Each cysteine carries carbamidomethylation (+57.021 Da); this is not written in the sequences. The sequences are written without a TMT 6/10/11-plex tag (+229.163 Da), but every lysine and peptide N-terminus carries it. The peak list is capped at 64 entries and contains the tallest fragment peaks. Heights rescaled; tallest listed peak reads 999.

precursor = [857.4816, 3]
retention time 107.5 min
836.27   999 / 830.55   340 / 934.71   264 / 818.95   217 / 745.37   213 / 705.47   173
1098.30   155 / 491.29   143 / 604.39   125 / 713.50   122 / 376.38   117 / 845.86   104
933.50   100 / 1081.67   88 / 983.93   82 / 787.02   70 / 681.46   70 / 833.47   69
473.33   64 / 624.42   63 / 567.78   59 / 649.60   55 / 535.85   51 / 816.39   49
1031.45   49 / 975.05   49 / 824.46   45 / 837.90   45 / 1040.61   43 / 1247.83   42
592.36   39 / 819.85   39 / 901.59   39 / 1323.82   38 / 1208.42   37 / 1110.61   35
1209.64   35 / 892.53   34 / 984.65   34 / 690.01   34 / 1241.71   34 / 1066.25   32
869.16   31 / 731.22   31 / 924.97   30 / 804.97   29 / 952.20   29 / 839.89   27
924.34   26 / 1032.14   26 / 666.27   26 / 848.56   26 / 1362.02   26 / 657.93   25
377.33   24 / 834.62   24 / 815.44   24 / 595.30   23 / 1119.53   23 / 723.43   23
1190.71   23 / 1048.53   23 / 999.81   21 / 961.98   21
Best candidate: M[Oxidation]KTPAMINQFTQTLDK, 0.55; else MKTPAM[Oxidation]INQFTQTLDK, 0.40
Protein match: 60S ribosomal protein L7a (PAPYR_7921, Q3SAE0)
Protein positions: 74-89
Neutral mass: 2569.423 Da
Matched peaks (first sequence): 376.38 is y1 | 491.29 is y2 | 604.39 is y3 | 705.47 is y4 | 833.47 is y5 | 934.71 is y6 | 1081.67 is y7 | 1323.82 is y9 | 1247.83 is b7 | 624.42 is b7^2 | 681.46 is b8^2 | 745.37 is b9^2 | 818.95 is b10^2 | 933.50 is b12^2 | 983.93 is b13^2 | 1040.61 is b14^2 | 1098.30 is b15^2 | 473.33 is y2-18 | 834.62 is y5 13C

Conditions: This one is from Paratrimastix pyriformis. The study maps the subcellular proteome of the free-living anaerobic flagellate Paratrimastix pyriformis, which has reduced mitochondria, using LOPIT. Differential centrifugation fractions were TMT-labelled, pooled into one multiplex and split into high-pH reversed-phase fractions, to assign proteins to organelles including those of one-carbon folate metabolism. enzyme=trypsin. Precursors were fragmented using CID; instrument: Orbitrap Fusion. Low-resolution MS/MS; allow 0.5 m/z on fragment masses.